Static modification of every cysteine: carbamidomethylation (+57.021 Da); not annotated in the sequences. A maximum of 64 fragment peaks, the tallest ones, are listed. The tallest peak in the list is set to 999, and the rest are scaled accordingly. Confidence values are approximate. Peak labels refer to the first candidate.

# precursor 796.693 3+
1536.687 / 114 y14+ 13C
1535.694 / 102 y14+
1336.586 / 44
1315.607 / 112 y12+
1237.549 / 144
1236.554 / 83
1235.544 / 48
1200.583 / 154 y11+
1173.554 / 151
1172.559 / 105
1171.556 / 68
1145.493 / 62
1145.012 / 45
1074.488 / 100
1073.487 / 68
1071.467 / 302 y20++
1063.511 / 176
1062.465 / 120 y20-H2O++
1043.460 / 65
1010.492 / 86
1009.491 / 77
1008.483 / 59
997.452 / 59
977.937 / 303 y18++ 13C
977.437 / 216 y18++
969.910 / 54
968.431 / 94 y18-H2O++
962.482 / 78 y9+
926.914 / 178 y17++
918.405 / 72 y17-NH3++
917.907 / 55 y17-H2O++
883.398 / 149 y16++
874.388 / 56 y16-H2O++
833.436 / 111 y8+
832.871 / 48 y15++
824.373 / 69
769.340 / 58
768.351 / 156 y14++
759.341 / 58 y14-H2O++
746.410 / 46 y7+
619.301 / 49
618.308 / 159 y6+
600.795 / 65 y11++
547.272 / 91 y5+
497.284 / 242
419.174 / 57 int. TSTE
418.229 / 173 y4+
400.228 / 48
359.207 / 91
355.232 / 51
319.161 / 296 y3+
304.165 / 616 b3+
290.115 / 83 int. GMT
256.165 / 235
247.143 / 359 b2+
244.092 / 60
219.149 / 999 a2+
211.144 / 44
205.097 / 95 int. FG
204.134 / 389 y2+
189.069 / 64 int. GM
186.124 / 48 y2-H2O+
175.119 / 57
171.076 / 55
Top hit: VFGMTSTEGYDHTESKAEVDGK (0.99)
Modifications: none | Chemical formula: C101H154N26O39S | Matched intensity: 70% | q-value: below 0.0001 | Neutral mass: 2387.057 Da | Order not fixed by the main ion series: V1-F2, G9-Y10, H12-T13, G21-K22
Probable co-eluting peptide: AALVYGQM[+15.9949]NEPPGAR, charge 2, m/z 795.39; its peaks: 175.12 [y1+]; 256.17 [b3+]; 355.23 [b4+]; 400.23 [y4+]; 497.28 [y5+]; 1235.54 [y11+]

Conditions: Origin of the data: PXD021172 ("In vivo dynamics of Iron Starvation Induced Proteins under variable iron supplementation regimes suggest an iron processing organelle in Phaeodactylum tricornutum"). The sample originates from Phaeodactylum tricornutum. Enzyme: trypsin. The peptides were measured on Q Exactive Plus.